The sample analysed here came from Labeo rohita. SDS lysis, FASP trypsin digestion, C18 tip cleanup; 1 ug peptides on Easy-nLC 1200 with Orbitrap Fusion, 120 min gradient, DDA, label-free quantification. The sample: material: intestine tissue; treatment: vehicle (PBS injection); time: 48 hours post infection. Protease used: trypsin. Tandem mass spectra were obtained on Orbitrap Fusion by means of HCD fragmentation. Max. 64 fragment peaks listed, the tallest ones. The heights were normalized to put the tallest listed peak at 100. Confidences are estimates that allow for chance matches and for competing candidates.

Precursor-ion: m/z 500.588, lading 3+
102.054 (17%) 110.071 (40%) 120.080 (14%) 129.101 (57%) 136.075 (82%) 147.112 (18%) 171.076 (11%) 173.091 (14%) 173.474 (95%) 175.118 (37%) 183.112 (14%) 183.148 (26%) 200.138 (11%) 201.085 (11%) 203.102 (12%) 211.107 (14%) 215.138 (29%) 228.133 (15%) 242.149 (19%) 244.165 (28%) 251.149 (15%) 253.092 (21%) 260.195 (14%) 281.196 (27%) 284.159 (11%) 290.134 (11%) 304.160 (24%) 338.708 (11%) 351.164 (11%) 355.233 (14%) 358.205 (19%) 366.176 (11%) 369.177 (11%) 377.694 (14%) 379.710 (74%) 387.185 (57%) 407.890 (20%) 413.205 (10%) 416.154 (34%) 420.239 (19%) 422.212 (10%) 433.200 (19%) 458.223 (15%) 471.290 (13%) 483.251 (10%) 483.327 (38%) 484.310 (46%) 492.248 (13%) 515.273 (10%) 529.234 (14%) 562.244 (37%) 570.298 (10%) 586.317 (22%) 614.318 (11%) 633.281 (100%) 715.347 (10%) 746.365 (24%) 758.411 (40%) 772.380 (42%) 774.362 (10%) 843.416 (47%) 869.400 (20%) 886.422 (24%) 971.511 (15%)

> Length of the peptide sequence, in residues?
Residue count: 12.

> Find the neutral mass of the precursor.
It comes to 1498.742 Da, via (m/z − 1.00728) × 3.

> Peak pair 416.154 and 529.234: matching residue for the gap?
Difference 113.080, in line with leucine or isoleucine (L/I) (residue mass 113.084).

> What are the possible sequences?
1) YDHLKPIAEEER - 99%

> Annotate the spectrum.
633.281 (y5), 136.075 (imm(Y)), 843.416 (y7), 110.071 (imm(H)), 175.118 (y1), 562.244 (y4), 416.154 (b3), 304.160 (y2), 746.365 (y6), 407.890 (y10^3), 433.200 (y3), 102.054 (imm(E)), 971.511 (y8), 377.694 (b6^2), 529.234 (b4), 366.176 (int DHL), 413.205 (y7-H2O^2), 422.212 (y7^2)